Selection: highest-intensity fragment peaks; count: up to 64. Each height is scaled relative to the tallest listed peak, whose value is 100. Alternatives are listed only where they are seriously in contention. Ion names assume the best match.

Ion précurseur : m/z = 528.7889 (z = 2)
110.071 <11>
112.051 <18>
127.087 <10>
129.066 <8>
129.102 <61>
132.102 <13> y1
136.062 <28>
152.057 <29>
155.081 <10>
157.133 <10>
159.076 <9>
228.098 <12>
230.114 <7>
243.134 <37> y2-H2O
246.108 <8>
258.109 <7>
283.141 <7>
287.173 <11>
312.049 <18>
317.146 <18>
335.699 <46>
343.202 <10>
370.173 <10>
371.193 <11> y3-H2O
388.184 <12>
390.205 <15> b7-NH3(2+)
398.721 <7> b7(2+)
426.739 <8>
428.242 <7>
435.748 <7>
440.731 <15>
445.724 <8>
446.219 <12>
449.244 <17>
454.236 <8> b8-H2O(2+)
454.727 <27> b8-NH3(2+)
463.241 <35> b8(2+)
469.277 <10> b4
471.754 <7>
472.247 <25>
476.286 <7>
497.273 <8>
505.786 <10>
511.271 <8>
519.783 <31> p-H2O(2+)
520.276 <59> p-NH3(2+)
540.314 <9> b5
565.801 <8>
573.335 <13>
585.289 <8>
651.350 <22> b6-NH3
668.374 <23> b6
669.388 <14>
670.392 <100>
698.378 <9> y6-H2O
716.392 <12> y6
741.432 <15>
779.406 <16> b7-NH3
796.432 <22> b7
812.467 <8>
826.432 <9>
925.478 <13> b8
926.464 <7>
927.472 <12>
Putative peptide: [Gln->pyro-Glu]-QTKKAQQEL
ID confidence: 0.99
Molecular formula: C45H77N13O16
Calculated mass: 1055.5611 Da
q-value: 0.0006
Organism: Homo sapiens
Neutral mass: 1055.563 Da

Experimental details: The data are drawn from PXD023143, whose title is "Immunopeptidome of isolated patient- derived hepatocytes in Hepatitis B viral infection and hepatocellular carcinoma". The sample was prepared from Homo sapiens. Experimental condition: extract: HLA-I bound peptides (immunoprecipitation). These are peptides measured without any protease digest. Which instrument and fragmentation? Orbitrap Fusion Lumos and HCD.